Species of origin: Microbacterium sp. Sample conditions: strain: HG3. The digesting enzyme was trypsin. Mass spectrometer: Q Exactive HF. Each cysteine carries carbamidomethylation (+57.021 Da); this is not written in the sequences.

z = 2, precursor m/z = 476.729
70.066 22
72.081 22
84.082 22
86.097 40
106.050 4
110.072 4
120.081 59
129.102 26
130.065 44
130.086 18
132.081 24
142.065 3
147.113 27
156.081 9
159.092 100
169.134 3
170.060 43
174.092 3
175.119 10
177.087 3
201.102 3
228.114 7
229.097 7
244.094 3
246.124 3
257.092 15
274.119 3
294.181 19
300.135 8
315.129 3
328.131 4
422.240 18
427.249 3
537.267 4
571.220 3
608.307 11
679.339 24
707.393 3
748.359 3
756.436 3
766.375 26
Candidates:
1) WSAADGAFK 99%
Modifications: none
Molecular formula: C44H61N11O13
Theoretical neutral mass: 951.4450 Da
Explained intensity: 56%
Cleavages seen: 7 of 8
Residues whose order the peaks leave open: G6-A7
Marked peaks:
70.066 22 unknown
72.081 22 unknown
84.082 22 imm(K-NH3)
86.097 40 unknown
106.050 4 unknown
110.072 4 unknown
120.081 59 imm(F)
129.102 26 y1-H2O
130.065 44 unknown
130.086 18 y1-NH3
132.081 24 unknown
142.065 3 unknown
147.113 27 y1
156.081 9 unknown
159.092 100 imm(W)
169.134 3 unknown
170.060 43 unknown
174.092 3 unknown
175.119 10 unknown
177.087 3 unknown
201.102 3 unknown
228.114 7 unknown
229.097 7 unknown
244.094 3 int. ADG
246.124 3 a2
257.092 15 unknown
274.119 3 b2
294.181 19 y2
300.135 8 unknown
315.129 3 int. AADG
328.131 4 unknown
422.240 18 y4
427.249 3 unknown
537.267 4 y5
571.220 3 unknown
608.307 11 y6
679.339 24 y7
707.393 3 unknown
748.359 3 y8-H2O
756.436 3 unknown
766.375 26 y8